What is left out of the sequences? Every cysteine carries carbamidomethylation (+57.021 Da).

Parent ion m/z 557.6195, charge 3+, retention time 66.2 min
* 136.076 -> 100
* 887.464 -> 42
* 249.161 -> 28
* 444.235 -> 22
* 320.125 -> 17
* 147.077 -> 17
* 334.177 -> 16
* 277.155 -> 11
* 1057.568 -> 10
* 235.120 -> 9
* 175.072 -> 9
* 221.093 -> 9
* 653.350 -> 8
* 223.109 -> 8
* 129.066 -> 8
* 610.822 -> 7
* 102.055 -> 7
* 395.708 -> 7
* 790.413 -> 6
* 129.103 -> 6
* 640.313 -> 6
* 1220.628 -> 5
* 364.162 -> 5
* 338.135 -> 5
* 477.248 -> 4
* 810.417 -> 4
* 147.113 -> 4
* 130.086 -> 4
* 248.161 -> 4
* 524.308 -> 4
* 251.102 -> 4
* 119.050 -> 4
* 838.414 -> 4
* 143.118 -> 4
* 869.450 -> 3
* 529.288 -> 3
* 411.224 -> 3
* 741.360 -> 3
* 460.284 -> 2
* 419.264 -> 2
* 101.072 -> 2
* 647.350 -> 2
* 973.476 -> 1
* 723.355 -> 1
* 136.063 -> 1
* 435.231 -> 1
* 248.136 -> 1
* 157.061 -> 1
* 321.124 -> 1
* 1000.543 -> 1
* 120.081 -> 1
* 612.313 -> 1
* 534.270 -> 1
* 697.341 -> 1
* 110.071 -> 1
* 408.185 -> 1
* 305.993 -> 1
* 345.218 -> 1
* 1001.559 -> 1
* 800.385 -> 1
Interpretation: SSYLYGLPHELYTK
Confidence: firm
Calculated monoisotopic mass: 1669.8352 Da | Precursor error: +0.9 ppm | Share of listed intensity explained: 90% | Bond coverage: 12 of 13 | From protein: Acetate kinase (ackA, Q18B36) | Location: 159-172 | Precursor neutral mass: 1669.837 Da
Ions assigned:
- immonium E, 102.055
- immonium H, 110.071
- y1-H2O, 129.103
- y1-NH3, 130.086
- immonium Y, 136.076
- a2, 147.077
- y1, 147.113
- b2-H2O, 157.061
- b2, 175.072
- int(YG), 221.093
- int(SY-CO), 223.109
- int(PH), 235.120
- y2, 248.161
- int(YL-CO), 249.161
- int(SY), 251.102
- int(YL), 277.155
- b3-H2O, 320.125
- int(LYG), 334.177
- b3, 338.135
- int(PHE), 364.162
- y6++, 395.708
- y3, 411.224
- y7-H2O++, 435.231
- y7++, 444.235
- int(LPHE), 477.248
- y4, 524.308
- y9++, 529.288
- y10++, 610.822
- int(PHELY), 640.313
- y5, 653.350
- int(PHELYT), 741.360
- y6, 790.413
- y7-H2O, 869.450
- y7, 887.464
- y8, 1000.543
- y9, 1057.568
- y10, 1220.628

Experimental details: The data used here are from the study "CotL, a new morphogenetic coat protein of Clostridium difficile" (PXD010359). organism=Clostridioides difficile 630. Experimental condition: strain: 630; material: spores; extract: total spore proteins, urea 8 M. The peptides result from digestion with trypsin. MS2 spectra: HCD, acquired on Q Exactive HF.